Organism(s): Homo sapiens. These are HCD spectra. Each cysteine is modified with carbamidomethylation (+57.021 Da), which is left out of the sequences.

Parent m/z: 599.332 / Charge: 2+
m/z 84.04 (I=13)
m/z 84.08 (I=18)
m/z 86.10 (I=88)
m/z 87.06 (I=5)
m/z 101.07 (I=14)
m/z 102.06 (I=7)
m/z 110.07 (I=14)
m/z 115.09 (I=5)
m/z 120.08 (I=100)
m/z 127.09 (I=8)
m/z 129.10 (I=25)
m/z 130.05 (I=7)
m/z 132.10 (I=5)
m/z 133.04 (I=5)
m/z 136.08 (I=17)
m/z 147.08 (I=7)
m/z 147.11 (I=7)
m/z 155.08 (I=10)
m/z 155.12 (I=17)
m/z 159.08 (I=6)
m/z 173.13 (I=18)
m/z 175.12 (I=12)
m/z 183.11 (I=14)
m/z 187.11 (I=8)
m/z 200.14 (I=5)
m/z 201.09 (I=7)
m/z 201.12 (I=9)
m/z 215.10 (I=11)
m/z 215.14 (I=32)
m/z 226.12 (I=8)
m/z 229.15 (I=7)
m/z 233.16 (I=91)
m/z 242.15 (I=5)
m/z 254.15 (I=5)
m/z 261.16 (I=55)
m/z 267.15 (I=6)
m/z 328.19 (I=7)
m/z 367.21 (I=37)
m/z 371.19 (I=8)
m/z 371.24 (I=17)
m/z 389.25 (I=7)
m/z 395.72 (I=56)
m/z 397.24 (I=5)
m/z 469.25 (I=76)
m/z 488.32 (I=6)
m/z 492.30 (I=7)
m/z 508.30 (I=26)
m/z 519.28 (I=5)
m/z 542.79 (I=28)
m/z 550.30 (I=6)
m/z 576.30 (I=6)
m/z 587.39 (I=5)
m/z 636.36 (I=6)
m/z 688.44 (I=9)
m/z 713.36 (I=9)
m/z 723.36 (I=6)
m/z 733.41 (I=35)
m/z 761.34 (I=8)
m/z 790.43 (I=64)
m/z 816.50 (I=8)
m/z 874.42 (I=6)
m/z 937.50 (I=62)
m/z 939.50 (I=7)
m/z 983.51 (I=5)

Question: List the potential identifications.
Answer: LFFGPQHRPV
Match probability: 99%

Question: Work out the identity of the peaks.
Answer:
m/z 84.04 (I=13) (immonium Q-NH3)
m/z 84.08 (I=18) (unassigned)
m/z 86.10 (I=88) (immonium L/I)
m/z 87.06 (I=5) (unassigned)
m/z 101.07 (I=14) (immonium Q)
m/z 102.06 (I=7) (unassigned)
m/z 110.07 (I=14) (immonium H)
m/z 115.09 (I=5) (unassigned)
m/z 120.08 (I=100) (immonium F)
m/z 127.09 (I=8) (int GP-CO)
m/z 129.10 (I=25) (unassigned)
m/z 130.05 (I=7) (unassigned)
m/z 132.10 (I=5) (unassigned)
m/z 133.04 (I=5) (unassigned)
m/z 136.08 (I=17) (unassigned)
m/z 147.08 (I=7) (unassigned)
m/z 147.11 (I=7) (unassigned)
m/z 155.08 (I=10) (int GP)
m/z 155.12 (I=17) (unassigned)
m/z 159.08 (I=6) (unassigned)
m/z 173.13 (I=18) (unassigned)
m/z 175.12 (I=12) (unassigned)
m/z 183.11 (I=14) (unassigned)
m/z 187.11 (I=8) (unassigned)
m/z 200.14 (I=5) (unassigned)
m/z 201.09 (I=7) (unassigned)
m/z 201.12 (I=9) (unassigned)
m/z 215.10 (I=11) (unassigned)
m/z 215.14 (I=32) (y2)
m/z 226.12 (I=8) (int PQ)
m/z 229.15 (I=7) (unassigned)
m/z 233.16 (I=91) (a2)
m/z 242.15 (I=5) (unassigned)
m/z 254.15 (I=5) (unassigned)
m/z 261.16 (I=55) (b2)
m/z 267.15 (I=6) (unassigned)
m/z 328.19 (I=7) (unassigned)
m/z 367.21 (I=37) (y6 2+)
m/z 371.19 (I=8) (unassigned)
m/z 371.24 (I=17) (y3)
m/z 389.25 (I=7) (unassigned)
m/z 395.72 (I=56) (y7 2+)
m/z 397.24 (I=5) (unassigned)
m/z 469.25 (I=76) (y8 2+)
m/z 488.32 (I=6) (unassigned)
m/z 492.30 (I=7) (unassigned)
m/z 508.30 (I=26) (y4)
m/z 519.28 (I=5) (unassigned)
m/z 542.79 (I=28) (y9 2+)
m/z 550.30 (I=6) (unassigned)
m/z 576.30 (I=6) (unassigned)
m/z 587.39 (I=5) (unassigned)
m/z 636.36 (I=6) (y5)
m/z 688.44 (I=9) (unassigned)
m/z 713.36 (I=9) (unassigned)
m/z 723.36 (I=6) (unassigned)
m/z 733.41 (I=35) (y6)
m/z 761.34 (I=8) (unassigned)
m/z 790.43 (I=64) (y7)
m/z 816.50 (I=8) (unassigned)
m/z 874.42 (I=6) (unassigned)
m/z 937.50 (I=62) (y8)
m/z 939.50 (I=7) (unassigned)
m/z 983.51 (I=5) (unassigned)

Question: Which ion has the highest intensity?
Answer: What appears at m/z 120.08 is immonium F, namely the immonium ion of phenylalanine.